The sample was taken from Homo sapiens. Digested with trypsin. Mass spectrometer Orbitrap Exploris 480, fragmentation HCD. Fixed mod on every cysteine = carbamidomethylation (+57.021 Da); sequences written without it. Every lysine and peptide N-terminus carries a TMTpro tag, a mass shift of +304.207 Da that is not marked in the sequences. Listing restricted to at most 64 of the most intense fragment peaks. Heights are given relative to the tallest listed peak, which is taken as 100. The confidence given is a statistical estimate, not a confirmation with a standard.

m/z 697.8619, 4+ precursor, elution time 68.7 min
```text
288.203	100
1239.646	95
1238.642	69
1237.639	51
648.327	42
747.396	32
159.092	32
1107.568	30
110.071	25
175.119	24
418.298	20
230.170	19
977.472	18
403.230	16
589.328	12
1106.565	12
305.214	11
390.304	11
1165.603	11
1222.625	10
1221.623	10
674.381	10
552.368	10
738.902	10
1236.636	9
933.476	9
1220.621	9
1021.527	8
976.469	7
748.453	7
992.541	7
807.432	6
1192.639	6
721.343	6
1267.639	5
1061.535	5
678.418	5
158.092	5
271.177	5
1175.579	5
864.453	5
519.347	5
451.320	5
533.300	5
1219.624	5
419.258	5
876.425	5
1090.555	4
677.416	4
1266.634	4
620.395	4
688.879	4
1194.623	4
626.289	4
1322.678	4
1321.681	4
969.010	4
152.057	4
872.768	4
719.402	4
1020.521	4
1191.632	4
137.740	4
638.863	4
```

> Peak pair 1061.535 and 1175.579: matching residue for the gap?
Gap 114.044: asparagine (N), residue mass 114.043.

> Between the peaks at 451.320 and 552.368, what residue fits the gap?
The gap amounts to 101.048; the matching residue is threonine (T) at residue mass 101.048.

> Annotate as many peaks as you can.
* 451.320 = y1
* 552.368 = y2
* 589.328 = y8++
* 638.863 = y9++
* 674.381 = y10++
* 738.902 = y11++
* 807.432 = y12++
* 864.453 = y13++
* 1021.527 = y15++
* 419.258 = b1
* 533.300 = b2
* 648.327 = b3
* 747.396 = b4
* 933.476 = b5
* 1061.535 = b6
* 1175.579 = b7
* 721.343 = b9++
* 719.402 = a4
* 626.289 = internal-PGRAED
* 110.071 = immonium H
* 159.092 = immonium W
* 305.214 = intact tag

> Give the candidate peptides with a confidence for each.
NNDVWQNHEAVPGRAEDTK [0.99]
Probable co-eluting peptide: ITTGAQDDLR [z=2] - y1 175.119, y2 288.203, y3 403.230, b2 519.347, b3 620.395, b4 677.416, b5 748.453, y9 976.469, b8 1106.565